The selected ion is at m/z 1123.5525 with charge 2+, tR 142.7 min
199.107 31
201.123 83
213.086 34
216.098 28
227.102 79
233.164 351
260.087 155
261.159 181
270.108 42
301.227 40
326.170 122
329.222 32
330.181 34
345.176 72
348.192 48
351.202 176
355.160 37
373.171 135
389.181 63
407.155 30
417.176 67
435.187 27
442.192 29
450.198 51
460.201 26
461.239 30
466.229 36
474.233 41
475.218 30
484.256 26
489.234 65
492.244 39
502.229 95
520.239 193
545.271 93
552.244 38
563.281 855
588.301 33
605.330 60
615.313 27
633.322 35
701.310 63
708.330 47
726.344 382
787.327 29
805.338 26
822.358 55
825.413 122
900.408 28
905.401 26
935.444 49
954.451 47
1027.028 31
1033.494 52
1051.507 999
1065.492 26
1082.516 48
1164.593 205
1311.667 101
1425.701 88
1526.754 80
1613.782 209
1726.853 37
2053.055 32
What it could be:
1. FISGDISTNFLPEVYPDGFK (confident)
Mods: none
Monoisotopic mass: 2245.0943 Da
Intensity explained: 88%
Cleavages seen: 15 of 19
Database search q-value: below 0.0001
Protein: Propionyl-CoA carboxylase alpha chain, mitochondrial (pcca, A0A8C4IAB3)
Position in protein: 453-472
Protein's organism: Dicentrarchus labrax
Observed mass: 2245.090 Da
Order not fixed by the main ion series: F1-I2, G4-D5, G18-K20
Explained peaks: 351.202 [y3], 466.229 [y4], 563.281 [y5], 726.344 [y6], 825.413 [y7], 954.451 [y8], 1051.507 [y9], 1164.593 [y10], 1311.667 [y11], 1425.701 [y12], 1526.754 [y13], 1613.782 [y14], 1726.853 [y15], 261.159 [b2], 348.192 [b3], 520.239 [b5], 633.322 [b6], 935.444 [b9], 1082.516 [b10], 545.271 [y5-18], 708.330 [y6-18], 1033.494 [y9-18], 330.181 [b3-18], 502.229 [b5-18], 615.313 [b6-18], 1065.492 [b10-17], 233.164 [a2], 492.244 [a5], 605.330 [a6], 199.107 [internal PE-28], 201.123 [internal IS], 213.086 [internal PD], 216.098 [internal TN], 227.102 [internal PE], 260.087 [internal SGD], 270.108 [internal PDG], 326.170 [internal PEV], 373.171 [internal ISGD], 417.176 [internal PDGF], 450.198 [internal STNF], 475.218 [internal VYPD], 489.234 [internal PEVY], 701.310 [internal PEVYPD]

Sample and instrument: Sample: Dicentrarchus labrax. Recorded for this sample: material: liver; time: 85 days of feeding. Proteins were digested with trypsin. The mass spectrometer used for acquisition was Q Exactive.